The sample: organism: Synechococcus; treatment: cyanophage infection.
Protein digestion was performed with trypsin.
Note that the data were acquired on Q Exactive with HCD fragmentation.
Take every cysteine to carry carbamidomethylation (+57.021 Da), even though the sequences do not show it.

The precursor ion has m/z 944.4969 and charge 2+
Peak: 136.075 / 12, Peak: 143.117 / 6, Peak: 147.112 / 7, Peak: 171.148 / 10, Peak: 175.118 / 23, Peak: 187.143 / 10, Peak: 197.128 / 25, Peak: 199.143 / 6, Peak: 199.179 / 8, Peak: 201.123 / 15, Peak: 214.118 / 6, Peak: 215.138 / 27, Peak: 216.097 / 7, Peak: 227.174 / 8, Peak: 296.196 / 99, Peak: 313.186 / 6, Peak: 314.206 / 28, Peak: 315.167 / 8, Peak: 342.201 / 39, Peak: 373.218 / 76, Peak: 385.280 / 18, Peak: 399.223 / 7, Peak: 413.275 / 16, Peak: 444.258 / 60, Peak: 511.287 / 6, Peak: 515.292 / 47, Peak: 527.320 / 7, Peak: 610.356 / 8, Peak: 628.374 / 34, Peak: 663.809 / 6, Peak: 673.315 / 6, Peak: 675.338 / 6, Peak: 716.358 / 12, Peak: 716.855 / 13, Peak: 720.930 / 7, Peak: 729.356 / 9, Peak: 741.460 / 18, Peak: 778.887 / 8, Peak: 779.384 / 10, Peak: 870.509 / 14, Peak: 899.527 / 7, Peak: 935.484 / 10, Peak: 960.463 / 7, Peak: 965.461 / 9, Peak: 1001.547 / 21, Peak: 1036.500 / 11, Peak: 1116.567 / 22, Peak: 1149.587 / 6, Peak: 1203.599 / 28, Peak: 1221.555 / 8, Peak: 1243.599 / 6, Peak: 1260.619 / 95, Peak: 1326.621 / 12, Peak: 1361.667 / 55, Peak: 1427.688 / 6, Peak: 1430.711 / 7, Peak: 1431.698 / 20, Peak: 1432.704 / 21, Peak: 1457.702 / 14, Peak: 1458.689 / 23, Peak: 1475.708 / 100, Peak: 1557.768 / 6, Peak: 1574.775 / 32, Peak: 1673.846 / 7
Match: LTVVNTGSDMELLAAPTR (firm)
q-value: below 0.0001
Ions assigned:
ion	m/z
internal-VV-CO	171.148
y1	175.118
a2	187.143
b2-H2O	197.128
internal-VV	199.143
internal-LL-CO	199.179
internal-TV	201.123
internal-VN	214.118
b2	215.138
internal-NT	216.097
internal-LL	227.174
b3-H2O	296.196
internal-VVN	313.186
b3	314.206
internal-VNT	315.167
y3	373.218
a4	385.280
b4	413.275
y4	444.258
y5	515.292
b5	527.320
b6-H2O	610.356
y14-H2O++	729.356
y7	741.460
y15-H2O++	778.887
y15-NH3++	779.384
y8	870.509
prec-H2O++	935.484
y9	1001.547
y10	1116.567
y11	1203.599
b12	1260.619
y13	1361.667
y14-H2O	1457.702
y14-NH3	1458.689
y14	1475.708
y15	1574.775
y16	1673.846